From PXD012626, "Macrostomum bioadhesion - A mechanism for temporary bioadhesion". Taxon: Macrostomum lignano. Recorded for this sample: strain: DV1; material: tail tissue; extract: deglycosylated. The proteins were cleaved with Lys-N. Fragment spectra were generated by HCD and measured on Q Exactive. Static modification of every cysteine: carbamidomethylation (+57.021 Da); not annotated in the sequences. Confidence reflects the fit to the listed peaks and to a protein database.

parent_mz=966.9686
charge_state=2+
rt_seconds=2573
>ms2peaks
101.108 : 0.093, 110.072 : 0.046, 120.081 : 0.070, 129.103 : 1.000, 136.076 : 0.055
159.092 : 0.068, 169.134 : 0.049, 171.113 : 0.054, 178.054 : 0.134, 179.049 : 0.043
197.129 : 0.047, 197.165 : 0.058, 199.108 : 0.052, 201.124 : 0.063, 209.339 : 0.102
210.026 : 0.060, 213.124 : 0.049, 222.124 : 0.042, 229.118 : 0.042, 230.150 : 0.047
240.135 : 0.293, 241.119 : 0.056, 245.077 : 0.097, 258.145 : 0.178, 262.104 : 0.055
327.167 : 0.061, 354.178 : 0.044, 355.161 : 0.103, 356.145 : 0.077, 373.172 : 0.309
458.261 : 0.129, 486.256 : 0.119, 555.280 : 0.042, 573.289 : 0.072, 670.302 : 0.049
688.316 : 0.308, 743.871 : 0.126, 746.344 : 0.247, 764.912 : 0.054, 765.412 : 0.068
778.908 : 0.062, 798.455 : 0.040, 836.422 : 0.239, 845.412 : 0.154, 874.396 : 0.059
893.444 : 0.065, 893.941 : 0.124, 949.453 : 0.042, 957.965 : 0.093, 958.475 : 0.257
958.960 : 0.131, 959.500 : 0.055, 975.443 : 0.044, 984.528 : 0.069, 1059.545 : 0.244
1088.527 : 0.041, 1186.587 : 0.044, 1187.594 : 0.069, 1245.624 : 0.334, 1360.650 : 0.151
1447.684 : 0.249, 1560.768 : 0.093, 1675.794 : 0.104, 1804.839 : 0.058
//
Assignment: KEDLSDWTLVRNVDNE, 0.99
PTMs: none; Calculated monoisotopic mass: 1931.9225 Da; Precursor mass error: +0.1 ppm; Explained intensity: 62%; Cleavages seen: 13 of 15
Peak labels: {"262.10": "y2", "746.34": "y6", "845.41": "y7", "1059.55": "y9", "1245.62": "y10", "1360.65": "y11", "1447.68": "y12", "1560.77": "y13", "1675.79": "y14", "1804.84": "y15", "258.15": "b2", "373.17": "b3", "486.26": "b4", "573.29": "b5", "688.32": "b6", "874.40": "b7", "975.44": "b8", "1088.53": "b9", "1187.59": "b10", "778.91": "b13++", "836.42": "b14++", "893.44": "b15++", "245.08": "y2-NH3", "240.14": "b2-H2O", "241.12": "b2-NH3", "355.16": "b3-H2O", "356.15": "b3-NH3", "555.28": "b5-H2O", "670.30": "b6-H2O", "101.11": "a1", "230.15": "a2", "458.26": "a4", "957.97": "p-H2O++", "201.12": "int(LS)", "229.12": "int(DL)", "159.09": "immonium W", "893.94": "b15++ isotope"}